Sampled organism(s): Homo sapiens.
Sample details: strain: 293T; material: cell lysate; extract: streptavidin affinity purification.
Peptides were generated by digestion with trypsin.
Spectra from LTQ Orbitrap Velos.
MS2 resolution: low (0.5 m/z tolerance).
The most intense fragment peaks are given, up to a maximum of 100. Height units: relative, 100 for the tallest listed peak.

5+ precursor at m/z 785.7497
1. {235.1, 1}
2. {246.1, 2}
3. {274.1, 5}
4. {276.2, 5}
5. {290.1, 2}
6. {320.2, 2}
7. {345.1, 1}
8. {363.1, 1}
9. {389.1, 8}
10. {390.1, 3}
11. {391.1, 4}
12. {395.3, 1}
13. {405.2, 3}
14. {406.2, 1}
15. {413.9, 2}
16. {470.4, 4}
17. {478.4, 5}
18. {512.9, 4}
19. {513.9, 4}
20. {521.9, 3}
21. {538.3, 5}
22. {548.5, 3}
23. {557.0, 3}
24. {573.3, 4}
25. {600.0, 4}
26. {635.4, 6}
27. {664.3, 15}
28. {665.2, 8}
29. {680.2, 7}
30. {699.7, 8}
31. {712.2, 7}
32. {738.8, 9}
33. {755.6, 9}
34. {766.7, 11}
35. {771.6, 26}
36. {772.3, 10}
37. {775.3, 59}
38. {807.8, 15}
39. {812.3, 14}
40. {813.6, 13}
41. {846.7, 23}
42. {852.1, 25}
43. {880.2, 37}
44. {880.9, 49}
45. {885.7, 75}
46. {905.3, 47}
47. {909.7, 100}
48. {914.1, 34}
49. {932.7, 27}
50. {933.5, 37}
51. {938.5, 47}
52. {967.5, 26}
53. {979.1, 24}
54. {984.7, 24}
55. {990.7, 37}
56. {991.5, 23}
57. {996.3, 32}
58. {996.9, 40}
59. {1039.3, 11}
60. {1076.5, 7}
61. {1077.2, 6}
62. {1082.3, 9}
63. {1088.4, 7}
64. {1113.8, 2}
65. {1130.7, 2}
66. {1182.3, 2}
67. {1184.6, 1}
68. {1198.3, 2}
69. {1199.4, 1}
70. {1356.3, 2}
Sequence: SWDFGAFQSSSATDSSMEEIFQHLM(ox)AYHQEASKR (good, 85%)
PTMs: oxidation on M25 | Molecular formula: C170H246N46O58S2 | Monoisotopic mass: 3923.7156 Da | Share of listed intensity explained: 22% | Bond coverage: 11 of 33 | Protein match: Interferon-induced GTP-binding protein Mx1 (MX1, P20591) | Observed mass: 3923.712 Da
Assigned peaks: 755.6 (y18(3+)) | 813.6 (y20(3+) +SS) | 852.1 (y21(3+) +D) | 885.7 (y22(3+) +T) | 967.5 (y25(3+) +SSA) | 996.3 (y26(3+) +S) | 1130.7 (y30(3+)) | 274.1 (b2 +SW) | 389.1 (b3 +D) | 664.3 (b6 +FGA) | 1082.3 (b20(2+)) | 573.3 (y5-NH3) | 665.2 (b6 isotope)